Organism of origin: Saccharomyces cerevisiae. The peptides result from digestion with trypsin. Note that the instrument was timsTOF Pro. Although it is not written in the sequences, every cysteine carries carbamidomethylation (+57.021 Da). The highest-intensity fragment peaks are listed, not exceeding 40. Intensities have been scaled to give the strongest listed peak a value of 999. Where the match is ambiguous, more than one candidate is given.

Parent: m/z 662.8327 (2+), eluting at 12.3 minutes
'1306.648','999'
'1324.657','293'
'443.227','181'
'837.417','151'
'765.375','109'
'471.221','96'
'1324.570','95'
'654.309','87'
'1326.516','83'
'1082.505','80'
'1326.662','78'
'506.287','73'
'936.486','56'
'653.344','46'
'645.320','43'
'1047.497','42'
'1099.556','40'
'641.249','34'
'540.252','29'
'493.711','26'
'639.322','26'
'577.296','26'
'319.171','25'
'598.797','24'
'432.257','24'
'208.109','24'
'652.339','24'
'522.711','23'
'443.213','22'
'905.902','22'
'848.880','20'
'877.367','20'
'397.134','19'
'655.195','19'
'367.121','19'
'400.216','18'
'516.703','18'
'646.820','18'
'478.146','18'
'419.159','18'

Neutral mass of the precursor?
Multiplying (m/z − 1.00728) by 2 gives a neutral mass of 1323.651 Da.

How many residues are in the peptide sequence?
It has 12 residues.

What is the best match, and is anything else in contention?
QPYVANGYIGSR [99%]

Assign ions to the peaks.
1324.657 = parent; 837.417 = y8; 471.221 = b4-NH3; 936.486 = y9; 1099.556 = y10; 319.171 = y3; 432.257 = y4; 208.109 = b2-H2O; 652.339 = y6

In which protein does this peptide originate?
Periplasmic acid trehalase ATH1 (ATH1, P48016), residues 146 to 157.

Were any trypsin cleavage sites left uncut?
No.

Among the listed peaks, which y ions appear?
y3, y4, y6, y8, y9 and y10.